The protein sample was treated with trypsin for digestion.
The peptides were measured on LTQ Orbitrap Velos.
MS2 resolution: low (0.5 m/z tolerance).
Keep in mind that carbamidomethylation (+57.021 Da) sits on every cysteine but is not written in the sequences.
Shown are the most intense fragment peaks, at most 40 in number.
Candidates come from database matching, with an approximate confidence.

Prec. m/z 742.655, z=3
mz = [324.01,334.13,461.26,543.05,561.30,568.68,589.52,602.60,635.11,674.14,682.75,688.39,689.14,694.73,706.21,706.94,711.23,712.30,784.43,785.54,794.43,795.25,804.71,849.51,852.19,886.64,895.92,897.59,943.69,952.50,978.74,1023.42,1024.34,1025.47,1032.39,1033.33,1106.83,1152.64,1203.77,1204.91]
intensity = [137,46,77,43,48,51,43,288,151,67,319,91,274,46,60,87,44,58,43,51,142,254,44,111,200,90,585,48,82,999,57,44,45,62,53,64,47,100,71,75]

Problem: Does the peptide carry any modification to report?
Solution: The answer is no.

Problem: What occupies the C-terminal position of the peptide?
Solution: Arginine, i.e. R.

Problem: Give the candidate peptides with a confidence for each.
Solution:
* YCLSDHSCPGAEKCCLLR, probability 0.99

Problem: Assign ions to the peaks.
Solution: 324.01: b_2, 589.52: b_10(2+), 602.60: y_10(2+), 635.11: y_16(3+), 682.75: y_11(2+), 688.39: y_17(3+), 785.54: y_13-H2O(2+), 794.43: y_13(2+), 849.51: y_6, 852.19: y_14(2+), 886.64: y_15-H2O(2+), 978.74: y_7, 1023.42: b_8, 1106.83: y_9, 1203.77: y_10

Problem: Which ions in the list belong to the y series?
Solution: y6, y7, y9, y10, y11, y13, y14, y16 and y17.

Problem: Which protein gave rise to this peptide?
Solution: WAP four-disulfide core domain 2 (WFDC2, A0A8V0YTD7), residues 76 to 93.

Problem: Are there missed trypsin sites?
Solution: The peptide has 1, after K13.